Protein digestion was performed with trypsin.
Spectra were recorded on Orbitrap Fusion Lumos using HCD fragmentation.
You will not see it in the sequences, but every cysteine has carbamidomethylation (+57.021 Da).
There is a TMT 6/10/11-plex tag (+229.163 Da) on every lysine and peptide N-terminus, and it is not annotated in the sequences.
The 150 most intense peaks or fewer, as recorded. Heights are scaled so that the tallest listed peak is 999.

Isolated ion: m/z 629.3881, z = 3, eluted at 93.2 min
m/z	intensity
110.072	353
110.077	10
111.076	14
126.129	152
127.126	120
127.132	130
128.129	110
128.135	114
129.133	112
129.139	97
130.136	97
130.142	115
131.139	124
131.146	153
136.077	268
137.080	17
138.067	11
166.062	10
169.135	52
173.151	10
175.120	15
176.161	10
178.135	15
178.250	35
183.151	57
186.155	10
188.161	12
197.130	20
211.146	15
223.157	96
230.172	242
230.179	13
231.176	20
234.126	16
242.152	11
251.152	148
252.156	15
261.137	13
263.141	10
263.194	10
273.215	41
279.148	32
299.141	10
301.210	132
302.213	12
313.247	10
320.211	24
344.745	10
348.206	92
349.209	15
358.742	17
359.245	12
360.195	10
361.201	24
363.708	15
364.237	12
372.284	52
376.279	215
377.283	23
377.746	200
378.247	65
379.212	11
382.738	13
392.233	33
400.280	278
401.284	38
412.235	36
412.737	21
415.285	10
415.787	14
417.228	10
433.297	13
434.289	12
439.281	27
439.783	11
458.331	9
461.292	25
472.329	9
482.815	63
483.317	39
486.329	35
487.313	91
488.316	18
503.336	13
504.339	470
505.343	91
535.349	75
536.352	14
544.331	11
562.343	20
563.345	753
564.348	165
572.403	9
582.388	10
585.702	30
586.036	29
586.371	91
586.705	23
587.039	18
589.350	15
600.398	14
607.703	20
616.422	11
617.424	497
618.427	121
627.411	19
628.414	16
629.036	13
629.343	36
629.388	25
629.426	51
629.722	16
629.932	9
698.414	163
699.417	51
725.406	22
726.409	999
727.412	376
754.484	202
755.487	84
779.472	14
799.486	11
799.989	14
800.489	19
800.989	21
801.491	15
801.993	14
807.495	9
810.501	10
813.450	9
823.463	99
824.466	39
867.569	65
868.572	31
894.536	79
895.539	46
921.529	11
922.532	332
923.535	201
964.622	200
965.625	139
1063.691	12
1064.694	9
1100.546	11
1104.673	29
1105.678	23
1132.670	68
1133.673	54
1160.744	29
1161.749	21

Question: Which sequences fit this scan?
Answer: AVYYPVPLHLQK
Match confidence: 0.99

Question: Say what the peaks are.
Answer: 376.279 -> y1; 504.339 -> y2; 617.424 -> y3; 754.484 -> y4; 377.746 -> y4²⁺; 867.569 -> y5; 434.289 -> y5²⁺; 964.622 -> y6; 482.815 -> y6²⁺; 1063.691 -> y7; 1160.744 -> y8; 301.210 -> b1; 400.280 -> b2; 563.345 -> b3; 726.409 -> b4; 823.463 -> b5; 922.532 -> b6; 1132.670 -> b8; 486.329 -> y2-H2O; 487.313 -> y2-NH3; 600.398 -> y3-NH3; 273.215 -> a1; 372.284 -> a2; 535.349 -> a3; 698.414 -> a4; 894.536 -> a6; 1104.673 -> a8; 629.388 -> prec³⁺; 169.135 -> int(PV-CO); 183.151 -> int(PL-CO); 197.130 -> int(PV); 211.146 -> int(PL); 223.157 -> int(LH-CO); 242.152 -> int(LQ); 251.152 -> int(LH); 263.141 -> int(VY); 348.206 -> int(PLH); 360.195 -> int(YPV); 364.237 -> int(LHL); 379.212 -> int(HLQ); 461.292 -> int(PLHL); 544.331 -> int(PVPLH); 589.350 -> int(PLHLQ); 110.072 -> immonium H; 136.077 -> immonium Y; 230.172 -> cleaved tag; 126.129 -> tag reporter; 127.126 -> tag reporter; 127.132 -> tag reporter; 128.129 -> tag reporter; 128.135 -> tag reporter; 129.133 -> tag reporter; 129.139 -> tag reporter; 130.136 -> tag reporter; 130.142 -> tag reporter; 131.139 -> tag reporter; 131.146 -> tag reporter; 111.076 -> immonium H M+1; 137.080 -> immonium Y M+1; 231.176 -> cleaved tag M+1; 252.156 -> int(LH) M+1; 302.213 -> b1 M+1; 349.209 -> int(PLH) M+1; 377.283 -> y1 M+1; 378.247 -> y4²⁺ M+1; 401.284 -> b2 M+1; 483.317 -> y6²⁺ M+1; 488.316 -> y2-NH3 M+1; 505.343 -> y2 M+1; 536.352 -> a3 M+1; 564.348 -> b3 M+1; 618.427 -> y3 M+1; 629.722 -> prec³⁺ M+1; 699.417 -> a4 M+1; 727.412 -> b4 M+1; 755.487 -> y4 M+1; 824.466 -> b5 M+1; 868.572 -> y5 M+1; 895.539 -> a6 M+1; 923.535 -> b6 M+1; 965.625 -> y6 M+1; 1064.694 -> y7 M+1; 1105.678 -> a8 M+1; 1133.673 -> b8 M+1; 1161.749 -> y8 M+1

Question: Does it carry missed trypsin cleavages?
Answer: No missed cleavages.

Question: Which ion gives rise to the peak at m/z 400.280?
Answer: The identity of the m/z 400.280 peak is b2: the first 2 residues (AV), charge 1+.